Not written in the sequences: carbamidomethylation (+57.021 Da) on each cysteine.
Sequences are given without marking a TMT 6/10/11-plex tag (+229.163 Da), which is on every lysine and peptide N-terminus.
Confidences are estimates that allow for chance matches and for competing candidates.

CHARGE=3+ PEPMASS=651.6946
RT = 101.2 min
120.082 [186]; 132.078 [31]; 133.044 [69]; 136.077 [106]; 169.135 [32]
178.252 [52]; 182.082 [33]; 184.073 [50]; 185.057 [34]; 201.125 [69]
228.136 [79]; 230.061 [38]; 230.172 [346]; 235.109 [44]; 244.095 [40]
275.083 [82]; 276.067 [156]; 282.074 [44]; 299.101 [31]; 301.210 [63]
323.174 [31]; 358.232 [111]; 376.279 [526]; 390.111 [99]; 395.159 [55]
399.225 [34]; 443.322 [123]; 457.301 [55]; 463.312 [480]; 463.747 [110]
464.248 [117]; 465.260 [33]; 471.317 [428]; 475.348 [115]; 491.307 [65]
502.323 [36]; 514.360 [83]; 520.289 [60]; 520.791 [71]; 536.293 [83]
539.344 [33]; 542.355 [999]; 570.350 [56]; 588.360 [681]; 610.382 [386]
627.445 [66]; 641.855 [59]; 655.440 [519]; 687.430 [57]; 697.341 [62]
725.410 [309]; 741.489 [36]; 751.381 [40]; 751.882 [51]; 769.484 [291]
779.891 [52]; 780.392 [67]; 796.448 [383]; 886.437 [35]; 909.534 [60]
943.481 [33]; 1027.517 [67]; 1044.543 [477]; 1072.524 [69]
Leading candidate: AGLALNCDIADFSK (very strong, 99%)
Molecular formula: C80[13C]8H143N19[15N]2O26S | Precursor mass error: +9.0 ppm | Intensity explained: 70% | Protein match: Aspartyl/glutamyl-tRNA(Asn/Gln) amidotransferase subunit B (gatB, B8FP47) | Measured neutral mass: 1952.062 Da | Order not fixed by the main ion series: C7-D8
Fragment ions: 376.279 [y(1)]; 463.312 [y(2)]; 610.382 [y(3)]; 725.410 [y(4)]; 796.448 [y(5)]; 909.534 [y(6)]; 301.210 [b(1)]; 358.232 [b(2)]; 471.317 [b(3)]; 542.355 [b(4)]; 655.440 [b(5)]; 769.484 [b(6)]; 1044.543 [b(8)]; 1027.517 [b(8)-NH3]; 443.322 [a(3)]; 514.360 [a(4)]; 627.445 [a(5)]; 741.489 [a(6)]; 228.136 [internal LN]; 235.109 [internal FS]; 275.083 [internal NC]; 276.067 [internal CD]; 390.111 [internal NCD]; 120.082 [Imm-F]; 133.044 [Imm-C(cam)]; 230.172 [tag ion]

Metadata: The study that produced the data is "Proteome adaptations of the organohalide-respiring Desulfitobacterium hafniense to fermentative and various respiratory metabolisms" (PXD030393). The sample under study is from Desulfitobacterium hafniense DCB-2. Protease: trypsin. Spectra were recorded on Orbitrap Fusion Lumos using HCD fragmentation.